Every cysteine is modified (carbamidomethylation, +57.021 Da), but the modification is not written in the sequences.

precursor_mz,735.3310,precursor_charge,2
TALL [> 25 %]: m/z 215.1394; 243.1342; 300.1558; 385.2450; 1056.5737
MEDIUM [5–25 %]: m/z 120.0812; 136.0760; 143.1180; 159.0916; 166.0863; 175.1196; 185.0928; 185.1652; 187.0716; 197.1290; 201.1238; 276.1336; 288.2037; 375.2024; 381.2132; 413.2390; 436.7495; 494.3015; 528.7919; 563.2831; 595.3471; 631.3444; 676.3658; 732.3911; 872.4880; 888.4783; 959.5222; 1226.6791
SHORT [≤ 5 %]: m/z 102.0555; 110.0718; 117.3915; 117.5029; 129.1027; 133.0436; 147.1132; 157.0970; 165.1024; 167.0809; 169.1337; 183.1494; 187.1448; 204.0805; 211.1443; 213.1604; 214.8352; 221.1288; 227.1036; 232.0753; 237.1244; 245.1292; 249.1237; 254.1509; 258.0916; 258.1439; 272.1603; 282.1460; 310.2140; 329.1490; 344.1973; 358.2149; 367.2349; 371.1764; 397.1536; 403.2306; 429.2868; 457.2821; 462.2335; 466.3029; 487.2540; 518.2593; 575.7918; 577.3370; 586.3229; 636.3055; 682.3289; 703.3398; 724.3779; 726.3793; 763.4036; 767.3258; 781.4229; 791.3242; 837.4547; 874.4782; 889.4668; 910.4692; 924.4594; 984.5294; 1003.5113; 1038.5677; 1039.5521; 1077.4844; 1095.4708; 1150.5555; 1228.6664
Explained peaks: 166.0863 -> y1 | 237.1244 -> y2 | 397.1536 -> y3 | 767.3258 -> y6 | 1095.4708 -> y10 | 276.1336 -> b2 | 375.2024 -> b3 | 703.3398 -> b7 | 120.0812 -> imm. F | 133.0436 -> imm. C(cam)
Proposed peptide: FQVPSGSPCICAF
How sure: 70%
Other possibilities: nothing close

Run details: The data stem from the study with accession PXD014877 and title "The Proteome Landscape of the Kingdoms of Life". Sample conditions: organism: Gallus gallus; fraction: high-pH fraction 7. The digesting enzyme was trypsin. The fragmentation method was HCD, and the measurements were made on Q Exactive.